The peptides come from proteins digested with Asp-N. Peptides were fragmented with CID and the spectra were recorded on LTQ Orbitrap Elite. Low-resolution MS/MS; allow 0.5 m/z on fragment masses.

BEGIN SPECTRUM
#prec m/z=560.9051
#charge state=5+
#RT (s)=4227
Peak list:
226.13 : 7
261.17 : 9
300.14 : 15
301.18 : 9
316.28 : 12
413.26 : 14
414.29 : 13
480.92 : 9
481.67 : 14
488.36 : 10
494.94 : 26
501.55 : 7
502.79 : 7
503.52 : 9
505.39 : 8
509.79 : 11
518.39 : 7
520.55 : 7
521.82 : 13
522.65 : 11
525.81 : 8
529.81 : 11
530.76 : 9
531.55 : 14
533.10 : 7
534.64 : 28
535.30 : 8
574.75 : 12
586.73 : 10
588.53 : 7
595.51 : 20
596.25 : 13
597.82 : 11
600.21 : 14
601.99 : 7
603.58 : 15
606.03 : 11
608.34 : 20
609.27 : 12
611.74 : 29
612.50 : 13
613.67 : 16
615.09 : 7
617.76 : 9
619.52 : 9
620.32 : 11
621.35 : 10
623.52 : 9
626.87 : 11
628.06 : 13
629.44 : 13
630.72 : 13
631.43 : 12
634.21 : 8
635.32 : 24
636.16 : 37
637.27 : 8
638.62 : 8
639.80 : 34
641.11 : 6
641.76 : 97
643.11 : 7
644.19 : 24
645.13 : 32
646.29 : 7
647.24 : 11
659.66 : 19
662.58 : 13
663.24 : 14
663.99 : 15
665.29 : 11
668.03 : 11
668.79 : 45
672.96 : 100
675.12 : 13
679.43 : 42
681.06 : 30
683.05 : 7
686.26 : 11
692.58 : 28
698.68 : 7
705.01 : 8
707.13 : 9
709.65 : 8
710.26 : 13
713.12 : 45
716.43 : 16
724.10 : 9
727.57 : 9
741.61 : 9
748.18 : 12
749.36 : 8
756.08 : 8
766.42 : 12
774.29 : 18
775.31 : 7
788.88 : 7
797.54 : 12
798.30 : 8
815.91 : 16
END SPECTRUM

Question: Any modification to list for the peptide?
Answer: No modification to report.

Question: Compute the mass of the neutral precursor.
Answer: The expression (m/z − 1.00728) × 5 evaluates to 2799.489 Da.

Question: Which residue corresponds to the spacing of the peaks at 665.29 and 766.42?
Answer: Taking the difference yields 101.13, in agreement with threonine (T), residue mass 101.05.

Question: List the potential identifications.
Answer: DKEYETLAEKYAAVTKTVEKKKDI
Est. probability: 99%

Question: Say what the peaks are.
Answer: y17+++ (641.76), y18+++ (679.43), y11++ (645.13), b6 (766.42), y14++ or b14-H2O++ (797.54), y5 (631.43), b5 (665.29), b2-H2O (226.13)

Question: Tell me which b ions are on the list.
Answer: b5 and b6.